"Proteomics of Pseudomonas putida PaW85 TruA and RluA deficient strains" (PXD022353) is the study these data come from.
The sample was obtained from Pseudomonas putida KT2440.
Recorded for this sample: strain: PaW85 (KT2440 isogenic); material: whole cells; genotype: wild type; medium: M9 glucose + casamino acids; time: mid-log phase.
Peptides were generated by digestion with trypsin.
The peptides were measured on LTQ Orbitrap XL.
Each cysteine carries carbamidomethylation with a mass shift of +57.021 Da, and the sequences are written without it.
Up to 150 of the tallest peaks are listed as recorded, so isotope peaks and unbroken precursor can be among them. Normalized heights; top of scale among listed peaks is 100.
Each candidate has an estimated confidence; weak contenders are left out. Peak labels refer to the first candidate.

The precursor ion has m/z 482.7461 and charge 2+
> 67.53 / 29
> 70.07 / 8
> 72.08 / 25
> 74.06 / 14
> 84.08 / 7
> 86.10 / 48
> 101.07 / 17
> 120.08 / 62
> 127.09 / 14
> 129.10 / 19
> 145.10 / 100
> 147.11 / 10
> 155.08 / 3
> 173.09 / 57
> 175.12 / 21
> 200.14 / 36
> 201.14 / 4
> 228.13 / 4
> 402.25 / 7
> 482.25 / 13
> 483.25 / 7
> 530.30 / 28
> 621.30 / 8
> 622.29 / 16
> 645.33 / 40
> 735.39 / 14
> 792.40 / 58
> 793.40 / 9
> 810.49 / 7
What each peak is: {"175.12": "y1 +R", "402.25": "y3 +VQ", "530.30": "y4 +Q", "645.33": "y5 +D", "792.40": "y6 +F", "173.09": "b2 +TA", "155.08": "b2-H2O", "74.06": "a1", "145.10": "a2", "200.14": "int(QV-CO)", "228.13": "int(QV)", "72.08": "Imm-V", "101.07": "Imm-Q", "120.08": "Imm-F", "201.14": "int(QV-CO) isotope", "793.40": "y6 isotope"}
Top hit: TAFDQVQR [near certain, 99%]
Modifications: none
Error: +0.3 ppm
Share of listed intensity explained: 71%
Backbone bonds with an ion: 5 of 7
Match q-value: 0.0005
Organism: Pseudomonas putida
Measured neutral mass: 963.478 Da